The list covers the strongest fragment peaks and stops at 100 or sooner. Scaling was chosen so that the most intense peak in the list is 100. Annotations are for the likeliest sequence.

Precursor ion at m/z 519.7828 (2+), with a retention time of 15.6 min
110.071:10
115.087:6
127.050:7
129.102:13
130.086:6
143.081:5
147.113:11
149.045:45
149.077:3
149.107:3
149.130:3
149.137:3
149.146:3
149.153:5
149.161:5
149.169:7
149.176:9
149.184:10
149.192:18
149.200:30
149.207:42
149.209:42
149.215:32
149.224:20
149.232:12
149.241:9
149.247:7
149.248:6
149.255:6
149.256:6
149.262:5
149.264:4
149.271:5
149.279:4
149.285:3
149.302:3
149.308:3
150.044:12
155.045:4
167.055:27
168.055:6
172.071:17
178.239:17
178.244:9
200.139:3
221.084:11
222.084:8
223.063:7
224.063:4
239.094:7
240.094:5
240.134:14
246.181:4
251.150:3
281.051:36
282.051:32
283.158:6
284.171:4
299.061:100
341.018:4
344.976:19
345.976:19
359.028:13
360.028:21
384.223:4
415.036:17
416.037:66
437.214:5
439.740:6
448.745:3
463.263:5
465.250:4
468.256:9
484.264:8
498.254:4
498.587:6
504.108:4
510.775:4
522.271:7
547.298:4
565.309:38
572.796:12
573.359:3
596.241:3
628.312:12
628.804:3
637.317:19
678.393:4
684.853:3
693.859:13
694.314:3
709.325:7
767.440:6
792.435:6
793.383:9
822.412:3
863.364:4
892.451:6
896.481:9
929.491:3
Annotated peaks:
mz,ion
147.113,y1
246.181,y2
573.359,y5
767.440,y7
384.223,y7 2+
896.481,y8
448.745,y8 2+
484.264,y9 2+
143.081,b2
694.314,b7
793.383,b8
892.451,b9
129.102,y1-H2O
130.086,y1-NH3
439.740,y8-H2O 2+
115.087,a2
510.775,prec-H2O 2+
110.071,immonium H
Best match: AAEGHVEVVK (0.80); or another sequence or form (0.20)

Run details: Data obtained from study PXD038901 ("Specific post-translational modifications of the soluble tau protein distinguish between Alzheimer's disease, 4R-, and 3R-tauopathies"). Organism(s): Homo sapiens. Enzyme used for proteolysis: trypsin. Mass spectrometer: Orbitrap Fusion Lumos. Fragmentation method: HCD.